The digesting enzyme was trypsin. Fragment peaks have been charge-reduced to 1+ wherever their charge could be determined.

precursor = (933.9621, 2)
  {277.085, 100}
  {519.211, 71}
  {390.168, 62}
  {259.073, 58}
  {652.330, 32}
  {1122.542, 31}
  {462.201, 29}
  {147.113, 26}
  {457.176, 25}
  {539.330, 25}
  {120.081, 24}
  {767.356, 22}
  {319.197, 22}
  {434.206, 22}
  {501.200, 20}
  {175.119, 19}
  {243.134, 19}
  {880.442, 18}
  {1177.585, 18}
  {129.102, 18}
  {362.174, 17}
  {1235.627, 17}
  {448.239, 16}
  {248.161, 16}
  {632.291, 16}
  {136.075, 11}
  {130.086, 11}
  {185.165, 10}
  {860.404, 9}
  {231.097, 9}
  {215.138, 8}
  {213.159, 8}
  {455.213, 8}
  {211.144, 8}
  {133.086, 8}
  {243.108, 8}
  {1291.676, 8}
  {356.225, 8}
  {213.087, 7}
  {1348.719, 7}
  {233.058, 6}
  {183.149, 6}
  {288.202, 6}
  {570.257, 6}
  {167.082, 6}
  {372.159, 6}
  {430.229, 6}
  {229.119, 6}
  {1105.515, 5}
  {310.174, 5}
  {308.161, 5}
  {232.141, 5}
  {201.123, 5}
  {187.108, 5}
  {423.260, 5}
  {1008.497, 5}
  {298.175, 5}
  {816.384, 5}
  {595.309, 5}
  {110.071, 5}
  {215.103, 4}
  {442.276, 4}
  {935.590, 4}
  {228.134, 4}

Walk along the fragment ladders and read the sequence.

Precursor m/z 933.9621, charge 2+, neutral mass 1865.910 Da.

y series, read from the C-terminus, starting from water plus a proton (19.018):
y1 147.113: +128.095 = K
y2 248.161: +101.048 = T
y3 319.197: +71.036 = A
y4 448.239: +129.042 = E
y5 595.309: +147.070 = F
y6 652.330: +57.021 = G
y7 767.356: +115.026 = D
y8 880.442: +113.086 = L/I
y9 1008.497: +128.055 = Q
y10 1122.542: +114.045 = N
y11 1235.627: +113.085 = L/I
y12 1348.719: +113.092 = L/I
The last y ion falls 518.20 short of MH+, which corresponds to an unread stretch

b ladder from the N-terminus, baseline proton = 1.007:
b2 277.085: +276.078 = a gap that fits E + M(+15.99) (order open)
b3 390.168: +113.083 = L/I
b4 519.211: +129.043 = E
b5 632.291: +113.080 = L/I

Result: <276.078>LELLNQLDGFEATK, incomplete where a mass is shown. I and L are not distinguished.

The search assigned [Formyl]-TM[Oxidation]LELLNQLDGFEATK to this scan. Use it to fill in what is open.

- [Formyl]-TM[Oxidation]: calculated 276.078, observed 276.078
Whole peptide: calculated 1865.908 Da, measured 1865.910.

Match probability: 0.90
Fragment assignments:
Imm-F 120.081
y1-H2O 129.102
y1-NH3 130.086
y1 147.113
int LD-CO 201.123
b2-CH4SO 213.087
int LE-CO 215.138
int LN 228.134
int LD 229.119
int NQ 243.108
int LE 243.134
y2 248.161
b2-H2O 259.073
b2 277.085
y3 319.197
a3 362.174
b3-H2O 372.159
b3 390.168
y4-H2O 430.229
y4 448.239
b4-CH4SO 455.213
b4-H2O 501.200
b4 519.211
y5 595.309
b5 632.291
y6 652.330
y7 767.356
y8 880.442
y9 1008.497
y10-NH3 1105.515
y10 1122.542
y11 1235.627
y12 1348.719